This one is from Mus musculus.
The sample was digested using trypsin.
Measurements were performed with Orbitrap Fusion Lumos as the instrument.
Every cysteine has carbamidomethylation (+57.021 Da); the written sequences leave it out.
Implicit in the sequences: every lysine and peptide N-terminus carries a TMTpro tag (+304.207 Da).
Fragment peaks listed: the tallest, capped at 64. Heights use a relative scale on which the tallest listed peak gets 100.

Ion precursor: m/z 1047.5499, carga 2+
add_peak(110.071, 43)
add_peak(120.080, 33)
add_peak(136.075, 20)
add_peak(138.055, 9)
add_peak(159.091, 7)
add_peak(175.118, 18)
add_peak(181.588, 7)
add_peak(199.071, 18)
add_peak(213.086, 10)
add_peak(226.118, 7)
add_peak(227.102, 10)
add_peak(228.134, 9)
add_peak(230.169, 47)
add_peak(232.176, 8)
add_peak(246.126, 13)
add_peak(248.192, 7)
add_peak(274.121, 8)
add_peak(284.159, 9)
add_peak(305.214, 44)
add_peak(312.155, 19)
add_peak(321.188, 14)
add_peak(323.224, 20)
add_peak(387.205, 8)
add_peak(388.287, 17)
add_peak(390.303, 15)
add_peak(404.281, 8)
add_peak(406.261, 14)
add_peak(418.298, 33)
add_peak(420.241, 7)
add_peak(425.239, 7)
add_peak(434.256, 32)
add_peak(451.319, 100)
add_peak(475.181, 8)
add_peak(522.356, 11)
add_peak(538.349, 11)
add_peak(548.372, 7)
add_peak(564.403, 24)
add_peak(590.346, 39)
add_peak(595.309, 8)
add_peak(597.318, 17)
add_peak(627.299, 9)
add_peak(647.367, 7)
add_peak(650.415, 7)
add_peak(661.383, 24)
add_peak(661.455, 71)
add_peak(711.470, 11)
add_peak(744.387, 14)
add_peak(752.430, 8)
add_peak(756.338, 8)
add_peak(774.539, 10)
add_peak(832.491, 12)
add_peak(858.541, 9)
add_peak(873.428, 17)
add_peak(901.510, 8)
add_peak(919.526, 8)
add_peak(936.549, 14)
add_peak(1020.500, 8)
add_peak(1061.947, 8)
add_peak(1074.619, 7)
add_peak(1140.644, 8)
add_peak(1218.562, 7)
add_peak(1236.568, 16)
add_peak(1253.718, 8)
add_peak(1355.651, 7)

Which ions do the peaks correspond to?
120.080 is F immonium; 136.075 is Y immonium; 305.214 is intact tag; 406.261 is a1; 434.256 is b1; 451.319 is y1; 564.403 is y2; 597.318 is b2; 711.470 is y3; 744.387 is b3; 858.541 is y4; 873.428 is b4; 1020.500 is b5; 1074.619 is y6; 1218.562 is b7-H2O; 1236.568 is b7

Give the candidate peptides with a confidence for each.
EYFEFSEFFLK
Assignment confidence: 90%
Also possible: none found

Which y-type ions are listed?
y1, y2, y3, y4 and y6.

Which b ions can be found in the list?
b1, b2, b3, b4, b5 and b7.

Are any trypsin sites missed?
Missed cleavages: none.

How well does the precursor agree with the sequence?
Taking 1047.5576 as the calculated m/z, the error equals -7.4 ppm.